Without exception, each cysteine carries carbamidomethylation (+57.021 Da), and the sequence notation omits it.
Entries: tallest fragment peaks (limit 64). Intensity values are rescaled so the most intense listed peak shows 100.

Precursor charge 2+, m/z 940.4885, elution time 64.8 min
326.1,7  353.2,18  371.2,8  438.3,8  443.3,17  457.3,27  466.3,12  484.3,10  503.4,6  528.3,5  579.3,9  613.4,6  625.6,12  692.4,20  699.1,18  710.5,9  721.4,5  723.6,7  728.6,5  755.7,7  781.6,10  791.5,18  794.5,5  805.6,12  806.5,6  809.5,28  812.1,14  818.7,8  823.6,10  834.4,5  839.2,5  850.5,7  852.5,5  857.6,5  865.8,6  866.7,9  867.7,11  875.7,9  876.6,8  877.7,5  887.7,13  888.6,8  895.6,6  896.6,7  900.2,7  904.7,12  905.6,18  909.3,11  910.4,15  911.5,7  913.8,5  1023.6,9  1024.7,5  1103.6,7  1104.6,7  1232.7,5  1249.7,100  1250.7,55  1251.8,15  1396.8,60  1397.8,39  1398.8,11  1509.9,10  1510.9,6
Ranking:
- EQLIFPEIEYDKIDK [0.70]
- EQIIFPEIEYDKIDK [0.30]
Fragment matches (top candidate):
353.2	b3-H2O
371.2	b3
466.3	b4-H2O
484.3	b4
503.4	y4
613.4	b5-H2O
625.6	y10++
699.1	y11++
710.5	b6-H2O
728.6	b6
755.7	y12++
781.6	y6
812.1	y13++
857.6	b7
910.4	y7
911.5	y7 isotope
1023.6	y8
1024.7	y8 isotope
1232.7	y10-NH3
1249.7	y10
1250.7	y10 isotope
1396.8	y11
1397.8	y11 isotope
1509.9	y12
1510.9	y12 isotope

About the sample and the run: Recorded for this sample: organism: Mus musculus gut microbiota; material: stool; treatment: 15N-labelled diet; mixture: labelled sample plus unlabelled day 0 reference. Enzyme: trypsin. Fragmentation was carried out by CID, with LTQ Orbitrap Elite as the instrument. Fragment tolerance: 0.5 m/z.